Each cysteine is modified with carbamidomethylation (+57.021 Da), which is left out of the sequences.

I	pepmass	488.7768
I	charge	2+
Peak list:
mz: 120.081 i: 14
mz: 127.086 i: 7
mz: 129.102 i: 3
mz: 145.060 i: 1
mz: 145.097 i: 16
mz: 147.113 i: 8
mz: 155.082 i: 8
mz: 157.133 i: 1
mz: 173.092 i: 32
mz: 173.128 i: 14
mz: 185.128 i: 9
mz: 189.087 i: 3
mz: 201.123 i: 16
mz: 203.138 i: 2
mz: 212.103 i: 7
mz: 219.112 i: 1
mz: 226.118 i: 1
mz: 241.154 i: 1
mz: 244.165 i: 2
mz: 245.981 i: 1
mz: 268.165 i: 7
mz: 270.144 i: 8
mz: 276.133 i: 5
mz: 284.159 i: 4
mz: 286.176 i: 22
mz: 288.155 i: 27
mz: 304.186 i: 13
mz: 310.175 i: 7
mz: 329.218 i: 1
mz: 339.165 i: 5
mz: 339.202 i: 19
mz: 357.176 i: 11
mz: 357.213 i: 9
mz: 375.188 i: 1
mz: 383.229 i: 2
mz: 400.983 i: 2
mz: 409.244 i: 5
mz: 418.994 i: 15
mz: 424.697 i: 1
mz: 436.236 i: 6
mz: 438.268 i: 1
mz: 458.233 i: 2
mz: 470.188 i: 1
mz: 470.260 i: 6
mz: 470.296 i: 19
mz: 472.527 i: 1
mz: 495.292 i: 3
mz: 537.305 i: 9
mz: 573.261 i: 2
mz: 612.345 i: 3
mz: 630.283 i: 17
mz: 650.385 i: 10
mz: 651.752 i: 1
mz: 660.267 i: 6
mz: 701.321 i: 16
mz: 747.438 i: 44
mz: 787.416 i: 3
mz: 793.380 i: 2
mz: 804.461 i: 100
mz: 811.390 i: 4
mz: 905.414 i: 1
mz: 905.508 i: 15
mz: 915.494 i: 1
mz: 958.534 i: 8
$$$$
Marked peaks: y1 at 147.113; y2 at 310.175; y3 at 409.244; y4 at 537.305; y5 at 650.385; y6 at 747.438; y7 at 804.461; y8 at 905.508; b2 at 173.092; y1-18 at 129.102; b2-18 at 155.082; b3-18 at 212.103; a2 at 145.097; internal GPL at 268.165; internal PLQ at 339.202; internal PLQV at 438.268
Shortlist:
  ATGPLQVYK (confidence 99%)
Calculated monoisotopic mass: 975.5389 Da | Error: +0.1 ppm | Intensity explained: 49% | Bond coverage: 8 of 8 | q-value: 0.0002 | Protein match: Peroxisomal targeting signal 2 receptor (Pex7, P97865) | Position in protein: 95-103 | Measured neutral mass: 975.539 Da | Residues the ladder does not order: none

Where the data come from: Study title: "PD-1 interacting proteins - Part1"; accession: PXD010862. Taxonomy: Mus musculus. Experimental condition: material: CD4+ effector T cells; extract: Strep-Tactin affinity purification of PD-1 complexes. Digest: trypsin. Spectra were acquired on Orbitrap Fusion Lumos. Processing: isotope clusters collapsed and converted to charge 1; other peaks left as measured.